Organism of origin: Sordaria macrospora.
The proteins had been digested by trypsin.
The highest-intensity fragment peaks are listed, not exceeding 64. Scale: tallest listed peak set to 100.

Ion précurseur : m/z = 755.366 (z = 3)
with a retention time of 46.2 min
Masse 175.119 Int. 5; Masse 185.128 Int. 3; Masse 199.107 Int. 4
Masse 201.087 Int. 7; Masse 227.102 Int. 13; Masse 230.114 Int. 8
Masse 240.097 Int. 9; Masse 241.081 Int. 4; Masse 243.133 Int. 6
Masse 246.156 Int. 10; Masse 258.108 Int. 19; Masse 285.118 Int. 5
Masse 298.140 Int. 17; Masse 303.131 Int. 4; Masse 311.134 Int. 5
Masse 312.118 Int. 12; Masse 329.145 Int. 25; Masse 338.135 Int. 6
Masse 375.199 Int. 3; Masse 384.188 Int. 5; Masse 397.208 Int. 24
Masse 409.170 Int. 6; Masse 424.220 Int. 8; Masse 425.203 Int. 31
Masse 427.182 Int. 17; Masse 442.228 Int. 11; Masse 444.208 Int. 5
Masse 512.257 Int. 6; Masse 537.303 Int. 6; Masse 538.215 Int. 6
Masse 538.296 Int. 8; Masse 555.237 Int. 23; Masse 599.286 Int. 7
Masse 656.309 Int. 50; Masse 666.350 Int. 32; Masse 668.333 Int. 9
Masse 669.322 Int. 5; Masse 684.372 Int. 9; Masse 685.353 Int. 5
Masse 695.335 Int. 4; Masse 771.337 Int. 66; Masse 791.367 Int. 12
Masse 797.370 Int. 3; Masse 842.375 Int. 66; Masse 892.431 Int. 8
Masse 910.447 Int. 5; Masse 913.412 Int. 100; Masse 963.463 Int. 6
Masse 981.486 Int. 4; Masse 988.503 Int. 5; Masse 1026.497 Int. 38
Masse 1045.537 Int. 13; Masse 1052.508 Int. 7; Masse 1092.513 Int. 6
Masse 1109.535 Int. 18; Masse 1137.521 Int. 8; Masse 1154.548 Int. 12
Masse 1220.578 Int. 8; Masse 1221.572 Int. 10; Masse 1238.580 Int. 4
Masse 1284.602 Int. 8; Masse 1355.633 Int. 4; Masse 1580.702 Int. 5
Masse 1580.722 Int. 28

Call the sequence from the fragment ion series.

The 3+ precursor ion, m/z 755.366, has neutral mass 2263.076 Da.

y ions in order from the C-terminus, measured from water plus a proton (19.018):
y1 175.119: +156.101 = R
y2 246.156: +71.037 = A
y3 375.199: +129.043 = E
y4 512.257: +137.058 = H
y5 599.286: +87.029 = S
y6 656.309: +57.023 = G
y7 771.337: +115.028 = a mass that would fit D
y8 842.375: +71.038 = A
y9 913.412: +71.037 = A
y10 1026.497: +113.085 = L/I
y11 1154.548: +128.051 = Q
y 1580.722: +426.174 = a stretch that the mass alone does not identify
MH+ - last y ion: 683.36 = a stretch that the mass alone does not identify

b ions: N-terminus first, starting mass one proton (1.007):
b2 258.108: +257.101 = possibly A + W, or C(+57.02) + P, or E + Q (order not shown)
b3 329.145: +71.037 = A
b4 442.228: +113.083 = L/I
b 910.447: +468.219 = a stretch that the mass alone does not identify
b 981.486: +71.039 = A
b 1238.580: +257.094 = possibly C(+57.02) + P, or E + Q (order not shown)

Given the precursor mass, the b ion at 442.228 and the y ion at 1580.722 break bonds that are 242.14 apart: possibly E + L/I, or K + N (order not shown)
Given the precursor mass, the b ion at 910.447 and the y ion at 1580.722 break bonds that are 226.08 apart: possibly E + P (order not shown)
Given the precursor mass, the b ion at 981.486 and the y ion at 1154.548 break bonds that are 129.06 apart: E

Putting the steps together: <gap 257.101>AL<gap 242.14><gap 226.08>AEQLAA<gap 115.028>GSHEAR. This is not a full sequence. Any L could be I.

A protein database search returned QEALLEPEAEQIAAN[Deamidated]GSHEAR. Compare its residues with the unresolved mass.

257.101 Da is QE, whose residues add up to 257.101.
242.14 Da is LE, whose residues add up to 242.127.
226.08 Da is PE, whose residues add up to 226.095.
115.028 Da is N[Deamidated], whose residues add up to 115.027.
The whole peptide comes to 2263.072 Da, against 2263.076 measured.

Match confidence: 99%
Peak identities:
m/z 175.12: y1
m/z 246.16: y2
m/z 375.20: y3
m/z 512.26: y4
m/z 599.29: y5
m/z 656.31: y6
m/z 771.34: y7
m/z 842.38: y8
m/z 913.41: y9
m/z 1026.50: y10
m/z 1154.55: y11
m/z 1580.72: y15
m/z 258.11: b2
m/z 329.15: b3
m/z 442.23: b4
m/z 910.45: b8
m/z 981.49: b9
m/z 1238.58: b11
m/z 1137.52: y11-NH3
m/z 240.10: b2-H2O
m/z 241.08: b2-NH3
m/z 311.13: b3-H2O
m/z 312.12: b3-NH3
m/z 424.22: b4-H2O
m/z 425.20: b4-NH3
m/z 537.30: b5-H2O
m/z 666.35: b6-H2O
m/z 892.43: b8-H2O
m/z 1092.51: b10-H2O
m/z 1220.58: b11-H2O
m/z 1221.57: b11-NH3
m/z 230.11: a2
m/z 185.13: AL internal
m/z 199.11: EP-CO internal
m/z 201.09: EA internal
m/z 227.10: EP internal
m/z 243.13: LE internal
m/z 298.14: PEA internal
m/z 427.18: EPEA internal
m/z 555.24: PEAEQ internal